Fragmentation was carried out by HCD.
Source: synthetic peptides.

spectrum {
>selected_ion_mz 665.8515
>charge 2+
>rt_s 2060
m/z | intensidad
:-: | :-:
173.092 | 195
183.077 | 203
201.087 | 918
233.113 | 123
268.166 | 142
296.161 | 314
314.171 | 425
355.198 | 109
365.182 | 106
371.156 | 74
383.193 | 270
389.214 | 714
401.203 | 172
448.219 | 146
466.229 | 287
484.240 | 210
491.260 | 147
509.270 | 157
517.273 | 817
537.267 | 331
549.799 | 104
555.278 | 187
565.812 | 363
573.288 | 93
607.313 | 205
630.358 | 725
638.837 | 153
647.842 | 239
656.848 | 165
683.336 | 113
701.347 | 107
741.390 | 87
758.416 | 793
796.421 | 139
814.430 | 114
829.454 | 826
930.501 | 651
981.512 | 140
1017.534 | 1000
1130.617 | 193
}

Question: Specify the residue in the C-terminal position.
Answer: V, that is, valine.

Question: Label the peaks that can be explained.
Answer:
mz,ion
233.11,y2 +DV
389.21,y3 +R
517.27,y4 +Q
630.36,y5 +L
758.42,y6 +Q
829.45,y7 +A
930.50,y8 +T
1017.53,y9 +S
509.27,y9^2
1130.62,y10 +L
565.81,y10^2
201.09,b2 +EA
314.17,b3 +L
401.20,b4 +S
573.29,b6 +TA
701.35,b7 +Q
814.43,b8 +L
549.80,b10^2 +QR
607.31,b11^2 +D
741.39,y6-NH3
183.08,b2-H2O
296.16,b3-H2O
383.19,b4-H2O
484.24,b5-H2O
555.28,b6-H2O
683.34,b7-H2O
796.42,b8-H2O
173.09,a2
656.85,parent-H2O^2

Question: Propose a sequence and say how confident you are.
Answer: {"EALSTAQLQRDV": "99%"}

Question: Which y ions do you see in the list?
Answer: y2, y3, y4, y5, y6, y7, y8, y9 and y10.